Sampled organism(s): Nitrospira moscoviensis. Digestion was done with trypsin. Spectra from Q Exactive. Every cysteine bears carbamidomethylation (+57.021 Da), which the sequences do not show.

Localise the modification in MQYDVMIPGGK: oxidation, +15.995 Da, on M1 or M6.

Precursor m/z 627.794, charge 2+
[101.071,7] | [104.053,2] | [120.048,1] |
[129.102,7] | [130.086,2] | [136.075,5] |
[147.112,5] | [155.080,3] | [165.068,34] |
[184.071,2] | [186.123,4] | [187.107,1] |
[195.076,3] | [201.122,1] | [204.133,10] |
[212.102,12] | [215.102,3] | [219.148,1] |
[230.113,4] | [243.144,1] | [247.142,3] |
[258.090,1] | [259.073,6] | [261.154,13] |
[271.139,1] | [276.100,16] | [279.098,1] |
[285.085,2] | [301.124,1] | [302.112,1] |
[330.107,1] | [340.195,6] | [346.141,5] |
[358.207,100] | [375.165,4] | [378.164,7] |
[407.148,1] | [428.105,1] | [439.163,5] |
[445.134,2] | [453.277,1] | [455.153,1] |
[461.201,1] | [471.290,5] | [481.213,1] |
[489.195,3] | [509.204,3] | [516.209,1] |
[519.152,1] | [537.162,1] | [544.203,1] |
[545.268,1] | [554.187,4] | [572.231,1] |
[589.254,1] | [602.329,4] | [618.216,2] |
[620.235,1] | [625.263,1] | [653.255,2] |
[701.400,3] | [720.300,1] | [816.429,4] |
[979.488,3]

M1 bears the modification, and the peptide is M(+15.99)QYDVMIPGGK. The observation of b2 at 276.100, b3 at 439.163 and b4 at 554.187 is consistent with M1 and inconsistent with M6.

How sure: firm, 99%
Peaks accounted for: 101.07 [Q immonium], 104.05 [M immonium], 120.05 [a1], 129.10 [y1-H2O], 130.09 [y1-NH3], 136.08 [Y immonium], 147.11 [y1], 155.08 [int PG], 186.12 [y2-H2O], 187.11 [y2-NH3], 204.13 [y2], 212.10 [b2-CH4SO], 215.10 [int DV], 243.14 [y3-H2O], 258.09 [b2-H2O], 259.07 [b2-NH3], 261.15 [y3], 276.10 [b2], 279.10 [int YD], 340.20 [y4-H2O], 346.14 [int DVM], 358.21 [y4], 375.17 [b3-CH4SO], 378.16 [int YDV], 439.16 [b3], 471.29 [y5], 509.20 [int YDVM], 537.16 [b4-NH3], 545.27 [y10-H2O^2], 554.19 [b4], 602.33 [y6], 625.26 [a5], 653.26 [b5], 701.40 [y7], 720.30 [b6-CH4SO], 816.43 [y8], 979.49 [y9]